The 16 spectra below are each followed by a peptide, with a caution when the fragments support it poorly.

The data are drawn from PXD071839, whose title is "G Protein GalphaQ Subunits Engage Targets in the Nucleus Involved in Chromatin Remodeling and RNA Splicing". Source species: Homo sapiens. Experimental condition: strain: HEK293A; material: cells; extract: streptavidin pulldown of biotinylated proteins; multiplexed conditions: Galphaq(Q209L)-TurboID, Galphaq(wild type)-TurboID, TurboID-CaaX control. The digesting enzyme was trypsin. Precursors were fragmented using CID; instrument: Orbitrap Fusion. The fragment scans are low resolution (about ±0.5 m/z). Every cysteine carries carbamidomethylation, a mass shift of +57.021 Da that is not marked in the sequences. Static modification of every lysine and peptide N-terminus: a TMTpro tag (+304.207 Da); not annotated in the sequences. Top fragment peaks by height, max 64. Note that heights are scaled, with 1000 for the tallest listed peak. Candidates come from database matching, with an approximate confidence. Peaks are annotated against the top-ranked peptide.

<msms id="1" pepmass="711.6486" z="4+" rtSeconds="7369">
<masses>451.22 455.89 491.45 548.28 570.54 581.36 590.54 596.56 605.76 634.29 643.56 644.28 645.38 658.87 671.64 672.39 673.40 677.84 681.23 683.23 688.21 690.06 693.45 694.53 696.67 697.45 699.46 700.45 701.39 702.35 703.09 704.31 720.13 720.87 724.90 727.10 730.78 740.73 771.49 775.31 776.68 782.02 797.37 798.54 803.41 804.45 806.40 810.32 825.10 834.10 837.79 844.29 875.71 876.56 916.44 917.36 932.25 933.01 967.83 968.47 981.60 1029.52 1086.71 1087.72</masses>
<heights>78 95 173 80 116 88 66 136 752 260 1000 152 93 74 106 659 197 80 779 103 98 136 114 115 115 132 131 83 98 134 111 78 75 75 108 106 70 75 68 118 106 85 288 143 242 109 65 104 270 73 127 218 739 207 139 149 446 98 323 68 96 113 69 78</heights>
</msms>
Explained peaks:
672.39 y6
803.41 y7 +M
916.44 y8 +I
1029.52 y9 +I
696.67 y12^2 +PHQ
825.10 y14^2 +TR
875.71 y15^2 +T
932.25 y16^2 +I
967.83 y17^2 +A
581.36 b2 +YI
797.37 b4 +SE
981.60 b6 +LA
727.10 b10^2
844.29 b12^2 +PH
605.76 b13^3 +Q
643.56 b14^3 +I
681.23 b15^3 +I
1086.71 b16^2 +M
673.40 y6 13C
798.54 b4 13C
804.45 y7 13C
Peptide: YISELAITTRPHQIIMPSAIER
Confidence: 99%

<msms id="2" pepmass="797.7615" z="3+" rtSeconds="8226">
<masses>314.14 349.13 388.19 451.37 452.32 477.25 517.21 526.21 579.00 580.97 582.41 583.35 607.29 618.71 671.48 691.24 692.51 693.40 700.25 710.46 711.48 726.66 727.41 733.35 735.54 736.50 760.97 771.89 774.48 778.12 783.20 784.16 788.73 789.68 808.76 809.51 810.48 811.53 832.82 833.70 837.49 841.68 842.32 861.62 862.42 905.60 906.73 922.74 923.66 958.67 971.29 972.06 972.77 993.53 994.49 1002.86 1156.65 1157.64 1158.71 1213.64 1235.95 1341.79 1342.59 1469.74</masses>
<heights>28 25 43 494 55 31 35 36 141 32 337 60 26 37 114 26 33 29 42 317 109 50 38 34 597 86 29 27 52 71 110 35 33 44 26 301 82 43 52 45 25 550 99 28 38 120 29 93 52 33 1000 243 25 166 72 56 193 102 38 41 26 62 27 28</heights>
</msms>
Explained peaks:
451.37 y1 +K
582.41 y2 +M
710.46 y3 +Q
809.51 y4 +V
922.74 y5 +I
733.35 b4
862.42 b5 +E
993.53 b6 +M
1156.65 b7 +Y
579.00 b7^2
1213.64 b8 +G
607.29 b8^2
1341.79 b9 +Q
671.48 b9^2
1469.74 b10 +Q
735.54 b10^2
841.68 b12^2 +IV
971.29 b14^2 +QM
692.51 y3-18
783.20 b11-18^2
477.25 a2
905.60 b13^2 or y5-17
452.32 y1 13C
583.35 y2 13C
711.48 y3 13C
810.48 y4 13C
923.66 y5 13C
994.49 b6 13C
1157.64 b7 13C
1342.59 b9 13C
Peptide: AELDEMYGQQIVQMK
Confidence: 99%

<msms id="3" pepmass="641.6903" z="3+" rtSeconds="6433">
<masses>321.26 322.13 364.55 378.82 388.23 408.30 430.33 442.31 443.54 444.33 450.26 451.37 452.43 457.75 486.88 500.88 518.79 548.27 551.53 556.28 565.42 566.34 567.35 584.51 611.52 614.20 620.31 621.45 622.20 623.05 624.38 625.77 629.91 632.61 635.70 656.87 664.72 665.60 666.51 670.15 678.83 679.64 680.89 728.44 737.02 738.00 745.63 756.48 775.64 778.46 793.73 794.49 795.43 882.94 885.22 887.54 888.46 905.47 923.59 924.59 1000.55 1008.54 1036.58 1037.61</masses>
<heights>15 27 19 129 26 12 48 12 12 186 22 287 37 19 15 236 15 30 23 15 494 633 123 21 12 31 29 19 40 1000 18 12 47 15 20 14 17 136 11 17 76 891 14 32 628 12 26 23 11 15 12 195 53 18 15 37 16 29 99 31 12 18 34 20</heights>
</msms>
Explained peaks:
451.37 y1 +K
566.34 y2 +D
794.49 y4 +DL
923.59 y5 +E
1036.58 y6 +L
584.51 y7^2 +M
756.48 b4
378.82 b4^2
887.54 b5 +M
444.33 b5^2
500.88 b6^2 +L
565.42 b7^2 +E
623.05 b8^2 +D
679.64 b9^2 +L
737.02 b10^2 +D
452.43 y1 13C
567.35 y2 13C
795.43 y4 13C
888.46 b5 13C
924.59 y5 13C
1037.61 y6 13C
Peptide: HSNLMLEDLDK
Confidence: 99%

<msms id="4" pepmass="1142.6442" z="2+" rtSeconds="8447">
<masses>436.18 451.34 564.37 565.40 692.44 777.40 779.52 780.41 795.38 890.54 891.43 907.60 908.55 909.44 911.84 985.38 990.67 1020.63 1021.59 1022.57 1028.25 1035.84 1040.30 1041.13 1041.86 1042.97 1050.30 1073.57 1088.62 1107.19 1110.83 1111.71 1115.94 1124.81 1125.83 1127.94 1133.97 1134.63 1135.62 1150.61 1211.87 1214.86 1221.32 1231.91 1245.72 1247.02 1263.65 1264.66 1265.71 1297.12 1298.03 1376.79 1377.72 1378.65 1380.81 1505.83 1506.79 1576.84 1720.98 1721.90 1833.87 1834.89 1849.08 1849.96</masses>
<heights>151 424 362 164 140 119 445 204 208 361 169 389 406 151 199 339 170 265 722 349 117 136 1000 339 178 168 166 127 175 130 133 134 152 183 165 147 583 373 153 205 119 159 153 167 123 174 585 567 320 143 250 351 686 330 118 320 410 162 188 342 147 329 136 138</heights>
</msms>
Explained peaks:
451.34 y1 +K
564.37 y2 +L
692.44 y3 +Q
779.52 y4 +S
907.60 y5 +Q
1020.63 y6 +L
1134.63 y7 +N
1263.65 y8 +E
1376.79 y9 +I
1576.84 y11 +SI
1720.98 y13 +GS
1849.08 y15 +GA
436.18 b1 +M
795.38 b6
908.55 b7 +I
1021.59 b8 +I
1150.61 b9 +E
1377.72 b11 +NL
1505.83 b12 +Q
1833.87 b15 +SQL
1245.72 y8-18
777.40 b6-18
890.54 b7-18 or y5-17
1133.97 precursor-18^2
565.40 y2 13C
780.41 y4 13C
909.44 b7 13C
1022.57 b8 13C
1135.62 y7 13C
1378.65 b11 13C
1849.96 y15 13C
Peptide: MGAGSSIIENLQSQLK
Confidence: 99%

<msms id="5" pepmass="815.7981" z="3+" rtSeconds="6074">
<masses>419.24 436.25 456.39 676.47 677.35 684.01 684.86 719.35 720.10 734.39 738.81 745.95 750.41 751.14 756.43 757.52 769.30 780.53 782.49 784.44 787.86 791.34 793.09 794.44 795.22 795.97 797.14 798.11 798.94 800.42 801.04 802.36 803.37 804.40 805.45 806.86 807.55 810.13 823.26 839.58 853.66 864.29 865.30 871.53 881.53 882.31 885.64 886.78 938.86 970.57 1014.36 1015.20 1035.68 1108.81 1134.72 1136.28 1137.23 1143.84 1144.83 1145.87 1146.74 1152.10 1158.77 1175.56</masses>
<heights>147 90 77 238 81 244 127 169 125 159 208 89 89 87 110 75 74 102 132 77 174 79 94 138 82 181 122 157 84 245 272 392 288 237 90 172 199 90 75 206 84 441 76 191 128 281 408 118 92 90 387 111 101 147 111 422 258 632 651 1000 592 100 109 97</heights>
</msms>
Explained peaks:
802.36 y7
738.81 y10^2 +QLK
787.86 y11^2 +V
1014.36 y15^2
419.24 b1 +N
734.39 b4 +PFA
871.53 b5 +H
436.25 b5^2
970.57 b6 +V
1136.28 b15^2
784.44 y7-18
810.13 precursor-18^3
Peptide: NPFAHVQLKPTVTNDR
Confidence: 90%

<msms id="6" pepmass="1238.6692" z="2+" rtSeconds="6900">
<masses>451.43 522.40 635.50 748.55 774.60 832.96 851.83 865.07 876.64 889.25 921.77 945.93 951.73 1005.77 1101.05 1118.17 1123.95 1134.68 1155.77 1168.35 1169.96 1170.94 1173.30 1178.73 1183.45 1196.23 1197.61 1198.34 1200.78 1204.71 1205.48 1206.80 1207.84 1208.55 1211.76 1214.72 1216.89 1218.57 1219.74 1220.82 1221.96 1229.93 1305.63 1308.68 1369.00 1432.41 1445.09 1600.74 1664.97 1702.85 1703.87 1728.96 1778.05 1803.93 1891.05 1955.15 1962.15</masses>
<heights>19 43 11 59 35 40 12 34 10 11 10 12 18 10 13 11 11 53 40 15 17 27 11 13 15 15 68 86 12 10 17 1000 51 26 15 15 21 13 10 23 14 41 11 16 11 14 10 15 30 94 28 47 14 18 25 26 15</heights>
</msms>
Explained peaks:
522.40 y2 +AK
1955.15 b13
1229.93 precursor-18^2
Peptide: TLNDM(+15.99)RQEYEQLIAK
Confidence: 90%

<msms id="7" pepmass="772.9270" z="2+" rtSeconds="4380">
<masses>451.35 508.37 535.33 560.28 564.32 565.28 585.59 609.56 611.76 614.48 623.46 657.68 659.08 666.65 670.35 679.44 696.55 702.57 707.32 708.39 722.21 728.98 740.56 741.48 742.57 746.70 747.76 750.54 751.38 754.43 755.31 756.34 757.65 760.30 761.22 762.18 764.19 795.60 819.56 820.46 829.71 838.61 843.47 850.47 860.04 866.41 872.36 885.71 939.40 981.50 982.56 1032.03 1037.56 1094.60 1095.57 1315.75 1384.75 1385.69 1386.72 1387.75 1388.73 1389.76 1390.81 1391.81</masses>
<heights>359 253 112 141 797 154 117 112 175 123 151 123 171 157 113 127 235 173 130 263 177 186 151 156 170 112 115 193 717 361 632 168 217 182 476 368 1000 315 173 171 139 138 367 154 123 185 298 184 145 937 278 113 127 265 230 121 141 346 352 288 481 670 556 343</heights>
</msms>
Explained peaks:
451.35 y1 +K
564.32 y2 +L
679.44 y3 +D
866.41 b4
981.50 b5 +D
1094.60 b6 +L
764.19 precursor-18^2
565.28 y2 13C
982.56 b5 13C
1095.57 b6 13C
Peptide: CSWQDLK
Confidence: 50%

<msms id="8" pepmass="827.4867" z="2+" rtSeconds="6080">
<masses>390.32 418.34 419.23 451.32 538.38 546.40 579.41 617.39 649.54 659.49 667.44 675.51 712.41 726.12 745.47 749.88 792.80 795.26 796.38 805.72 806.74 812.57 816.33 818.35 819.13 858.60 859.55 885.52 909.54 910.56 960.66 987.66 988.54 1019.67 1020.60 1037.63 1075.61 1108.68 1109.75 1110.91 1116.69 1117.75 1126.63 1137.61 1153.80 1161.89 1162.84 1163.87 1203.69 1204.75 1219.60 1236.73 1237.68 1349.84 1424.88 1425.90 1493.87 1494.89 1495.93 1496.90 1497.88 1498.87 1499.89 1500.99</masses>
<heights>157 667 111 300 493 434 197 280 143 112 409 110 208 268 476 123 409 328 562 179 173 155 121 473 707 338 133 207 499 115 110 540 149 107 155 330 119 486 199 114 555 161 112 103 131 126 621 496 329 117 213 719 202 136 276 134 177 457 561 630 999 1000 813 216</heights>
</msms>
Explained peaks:
451.32 y1 +K
538.38 y2 +S
667.44 y3 +E
796.38 y4 +E
909.54 y5 +L
1037.63 y6 +Q
1108.68 y7 +A
1236.73 y8 +Q
418.34 b1 +L
546.40 b2 +Q
617.39 b3 +A
745.47 b4 +Q
858.60 b5 +L
987.66 b6 +E
1116.69 b7 +E
1203.69 b8 +S
1019.67 y6-18
1020.60 y6-17
390.32 a1
818.35 precursor-18^2
419.23 b1 13C
859.55 b5 13C
910.56 y5 13C
988.54 b6 13C
1109.75 y7 13C
1117.75 b7 13C
1204.75 b8 13C
1237.68 y8 13C
Peptide: LQAQLEESK
Confidence: 99%

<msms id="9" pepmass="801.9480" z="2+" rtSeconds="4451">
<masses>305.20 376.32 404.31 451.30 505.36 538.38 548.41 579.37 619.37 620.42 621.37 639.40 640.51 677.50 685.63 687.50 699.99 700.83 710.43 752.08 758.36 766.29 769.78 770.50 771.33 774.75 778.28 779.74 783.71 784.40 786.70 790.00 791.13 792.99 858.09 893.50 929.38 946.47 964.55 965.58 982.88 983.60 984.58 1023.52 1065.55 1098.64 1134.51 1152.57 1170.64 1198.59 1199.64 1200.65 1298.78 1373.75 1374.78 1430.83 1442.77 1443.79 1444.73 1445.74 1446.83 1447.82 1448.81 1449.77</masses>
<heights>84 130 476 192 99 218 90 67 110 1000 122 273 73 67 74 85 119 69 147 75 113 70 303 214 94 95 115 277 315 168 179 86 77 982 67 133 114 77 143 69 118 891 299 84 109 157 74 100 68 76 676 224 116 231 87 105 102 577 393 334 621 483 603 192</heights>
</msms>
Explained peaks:
451.30 y1 +K
538.38 y2 +S
639.40 y3 +T
710.43 y4 +A
983.60 y7 +GES
1098.64 y8 +D
1199.64 y9 +T
404.31 b1 +V
505.36 b2 +T
620.42 b3 +D
677.50 b4 +G
893.50 b6 +ES
964.55 b7 +A
1065.55 b8 +T
1152.57 b9 +S
946.47 b7-18
1134.51 b9-18
376.32 a1
792.99 precursor-18^2
640.51 y3 13C
984.58 y7 13C
1200.65 y9 13C
Peptide: VTDGESATSK
Confidence: 99%

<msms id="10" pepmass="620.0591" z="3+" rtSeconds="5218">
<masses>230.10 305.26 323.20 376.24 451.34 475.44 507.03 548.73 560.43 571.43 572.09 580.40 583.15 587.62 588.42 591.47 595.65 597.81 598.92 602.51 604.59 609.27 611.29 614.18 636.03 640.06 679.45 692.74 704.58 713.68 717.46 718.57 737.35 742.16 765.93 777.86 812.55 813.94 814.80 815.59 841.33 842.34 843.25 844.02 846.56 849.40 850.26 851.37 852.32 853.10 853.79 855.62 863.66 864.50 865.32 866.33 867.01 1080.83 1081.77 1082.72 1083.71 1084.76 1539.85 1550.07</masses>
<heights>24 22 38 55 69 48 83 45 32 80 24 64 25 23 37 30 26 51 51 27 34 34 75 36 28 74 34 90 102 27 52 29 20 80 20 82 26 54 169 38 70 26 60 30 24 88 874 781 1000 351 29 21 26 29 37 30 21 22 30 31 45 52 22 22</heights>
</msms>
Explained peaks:
451.34 y1 +K
580.40 y2 +E
507.03 y3^2 +K
571.43 y4^2 +E
636.03 y5^2 +E
692.74 y6^2 +L
742.16 y7^2 +V
376.24 b1 +A
475.44 b2 +V
588.42 b3 +L
717.46 b4 +E
846.56 b5 +E
640.06 b6^2 +K
704.58 b7^2 +E
560.43 a3
718.57 b4 13C
Peptide: AVLEEKEK
Confidence: 90%

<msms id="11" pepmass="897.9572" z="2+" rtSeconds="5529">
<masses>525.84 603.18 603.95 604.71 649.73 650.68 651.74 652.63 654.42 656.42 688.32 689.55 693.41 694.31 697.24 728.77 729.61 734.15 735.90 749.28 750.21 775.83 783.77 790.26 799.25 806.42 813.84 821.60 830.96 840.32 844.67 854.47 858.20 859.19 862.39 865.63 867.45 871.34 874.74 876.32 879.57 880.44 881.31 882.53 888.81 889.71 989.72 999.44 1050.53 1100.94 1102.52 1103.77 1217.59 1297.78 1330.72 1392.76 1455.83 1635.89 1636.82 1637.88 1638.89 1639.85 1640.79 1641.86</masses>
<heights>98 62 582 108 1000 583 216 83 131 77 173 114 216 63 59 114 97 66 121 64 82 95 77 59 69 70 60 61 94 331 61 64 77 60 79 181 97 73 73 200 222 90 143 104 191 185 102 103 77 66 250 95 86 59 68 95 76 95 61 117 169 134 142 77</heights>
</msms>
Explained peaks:
1102.52 y9
1217.59 y10 +D
1330.72 y11 +I
693.41 b3 +CID
806.42 b4 +I
1392.76 b9
888.81 precursor-18^2
694.31 b3 13C
Peptide: CIDIQQSNEVER
Confidence: 90%

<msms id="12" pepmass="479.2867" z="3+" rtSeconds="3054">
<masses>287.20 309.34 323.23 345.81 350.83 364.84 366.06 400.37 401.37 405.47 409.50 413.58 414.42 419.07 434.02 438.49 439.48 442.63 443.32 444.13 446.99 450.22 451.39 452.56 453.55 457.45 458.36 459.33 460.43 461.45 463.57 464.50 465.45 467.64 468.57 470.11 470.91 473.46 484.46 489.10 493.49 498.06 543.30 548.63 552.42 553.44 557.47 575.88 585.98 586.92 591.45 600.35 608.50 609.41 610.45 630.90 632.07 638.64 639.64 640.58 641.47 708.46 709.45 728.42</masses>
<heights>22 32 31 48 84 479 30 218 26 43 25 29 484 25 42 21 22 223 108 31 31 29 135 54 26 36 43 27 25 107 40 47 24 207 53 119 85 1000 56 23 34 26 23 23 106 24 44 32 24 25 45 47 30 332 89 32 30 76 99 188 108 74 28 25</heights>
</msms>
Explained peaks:
451.39 y1 +K
552.42 y2 +T
609.41 y3 +G
708.46 y4 +V
543.30 b2 +HT
600.35 b3 +G
728.42 b4 +Q
364.84 b4^2
442.63 b6^2 +VG
591.45 y3-18
414.42 b5^2 or a1
473.46 precursor-18^3
452.56 y1 13C
553.44 y2 13C
610.45 y3 13C
709.45 y4 13C
Peptide: HTGQVGTK
Confidence: 99%

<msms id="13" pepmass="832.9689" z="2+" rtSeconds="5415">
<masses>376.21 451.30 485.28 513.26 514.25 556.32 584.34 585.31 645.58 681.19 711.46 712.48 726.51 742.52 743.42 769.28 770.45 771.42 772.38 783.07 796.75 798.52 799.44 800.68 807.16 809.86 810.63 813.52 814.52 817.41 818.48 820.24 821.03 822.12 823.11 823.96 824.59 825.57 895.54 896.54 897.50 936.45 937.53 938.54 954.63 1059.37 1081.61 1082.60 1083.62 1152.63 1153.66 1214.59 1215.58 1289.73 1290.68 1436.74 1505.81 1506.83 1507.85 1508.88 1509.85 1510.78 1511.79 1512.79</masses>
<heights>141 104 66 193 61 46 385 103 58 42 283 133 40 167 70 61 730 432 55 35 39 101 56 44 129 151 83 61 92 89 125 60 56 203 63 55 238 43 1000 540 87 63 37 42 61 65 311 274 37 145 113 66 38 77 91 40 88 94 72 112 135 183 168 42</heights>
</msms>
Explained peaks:
451.30 y1 +K
711.46 y3 +PY
798.52 y4 +S
895.54 y5 +P
1081.61 y6 +W
1152.63 y7 +A
1289.73 y8 +H
645.58 y8^2
376.21 b1 +A
513.26 b2 +H
584.34 b3 +A
770.45 b4 +W
954.63 b6 +PS
1214.59 b8 +PY
936.45 b6-18
485.28 a2
556.32 a3
514.25 b2 13C
585.31 b3 13C
712.48 y3 13C
771.42 b4 13C
799.44 y4 13C
896.54 y5 13C
1153.66 y7 13C
1215.58 b8 13C
Peptide: AHAWPSPYK
Confidence: 99%

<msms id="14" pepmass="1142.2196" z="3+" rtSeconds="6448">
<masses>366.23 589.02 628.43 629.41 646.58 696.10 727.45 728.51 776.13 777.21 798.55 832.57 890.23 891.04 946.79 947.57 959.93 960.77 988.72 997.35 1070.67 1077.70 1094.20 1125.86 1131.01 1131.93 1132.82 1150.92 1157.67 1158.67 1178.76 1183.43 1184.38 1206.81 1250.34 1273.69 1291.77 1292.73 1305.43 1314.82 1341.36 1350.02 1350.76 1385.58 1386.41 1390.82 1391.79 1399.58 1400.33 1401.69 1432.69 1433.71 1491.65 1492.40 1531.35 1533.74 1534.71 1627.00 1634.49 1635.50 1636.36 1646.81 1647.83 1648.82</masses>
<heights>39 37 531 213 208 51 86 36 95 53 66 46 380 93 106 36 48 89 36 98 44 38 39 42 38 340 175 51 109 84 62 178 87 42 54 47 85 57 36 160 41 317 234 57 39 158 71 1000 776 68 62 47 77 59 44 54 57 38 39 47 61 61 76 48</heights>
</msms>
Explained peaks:
628.43 y6
727.45 y7 +V
798.55 y8 +A
1070.67 y11 +GSQ
1157.67 y12 +S
1432.69 y14 +CD
1646.81 y16 +LT
589.02 b8^2
1291.77 b9 +D
646.58 b9^2
1390.82 b10 +V
696.10 b10^2
776.13 b11^2 +C
832.57 b12^2 +I
890.23 b13^2 +D
946.79 b14^2 +L
997.35 b15^2 +T
1206.81 b19^2
1250.34 b20^2 +S
1350.02 b22^2 +QA
1399.58 b23^2 +V
1273.69 b9-18
728.51 y7 13C
1292.73 b9 13C
1391.79 b10 13C
1433.71 y14 13C
1647.83 y16 13C
Peptide: GREETVAEDVCIDLTCDSGSQAVPSPATR
Confidence: 99%

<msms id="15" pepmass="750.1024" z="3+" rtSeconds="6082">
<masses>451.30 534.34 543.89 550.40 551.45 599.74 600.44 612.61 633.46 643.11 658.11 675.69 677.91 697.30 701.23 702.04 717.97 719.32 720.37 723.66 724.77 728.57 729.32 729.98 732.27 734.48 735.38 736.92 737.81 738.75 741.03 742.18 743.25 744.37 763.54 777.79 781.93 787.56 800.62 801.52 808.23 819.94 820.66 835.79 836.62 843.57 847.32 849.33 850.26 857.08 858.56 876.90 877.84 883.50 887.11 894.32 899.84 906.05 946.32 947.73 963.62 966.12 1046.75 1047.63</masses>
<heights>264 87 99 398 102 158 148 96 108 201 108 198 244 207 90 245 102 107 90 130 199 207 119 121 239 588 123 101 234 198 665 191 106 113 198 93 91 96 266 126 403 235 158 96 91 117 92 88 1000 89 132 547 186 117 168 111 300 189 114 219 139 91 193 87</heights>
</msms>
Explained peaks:
451.30 y1 +K
550.40 y2 +V
763.54 y4 +NV
876.90 y5 +L
963.62 y6 +S
787.56 y12^2
843.57 b6
534.34 b8^2 +SH
800.62 b13^2
850.26 b14^2 +V
899.84 b15^2 +V
734.48 b12-18^2
551.45 y2 13C
877.84 y5 13C
Peptide: TAVVPASHMSSLNVVK
Confidence: 99%

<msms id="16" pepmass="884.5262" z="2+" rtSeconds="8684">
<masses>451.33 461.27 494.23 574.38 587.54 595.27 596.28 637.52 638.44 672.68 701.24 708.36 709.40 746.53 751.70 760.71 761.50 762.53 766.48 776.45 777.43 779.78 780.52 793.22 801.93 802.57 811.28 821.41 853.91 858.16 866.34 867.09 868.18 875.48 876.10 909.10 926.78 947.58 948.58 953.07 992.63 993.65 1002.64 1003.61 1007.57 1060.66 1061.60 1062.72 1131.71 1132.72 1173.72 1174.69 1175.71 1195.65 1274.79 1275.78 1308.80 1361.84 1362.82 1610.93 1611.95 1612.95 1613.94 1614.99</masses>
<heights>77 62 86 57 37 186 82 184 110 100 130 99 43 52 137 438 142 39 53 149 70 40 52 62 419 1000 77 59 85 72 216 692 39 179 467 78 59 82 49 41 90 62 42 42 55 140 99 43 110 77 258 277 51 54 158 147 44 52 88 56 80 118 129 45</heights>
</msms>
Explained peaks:
451.33 y1 +K
637.52 y2 +W
766.48 y3 +E
992.63 y5 +IL
461.27 b2 +GV
574.38 b3 +I
776.45 b5 +SD
1002.64 b7 +IL
1131.71 b8 +E
875.48 precursor-18^2
777.43 b5 13C
993.65 y5 13C
1132.72 b8 13C
Peptide: GVISDILEWK
Confidence: 90%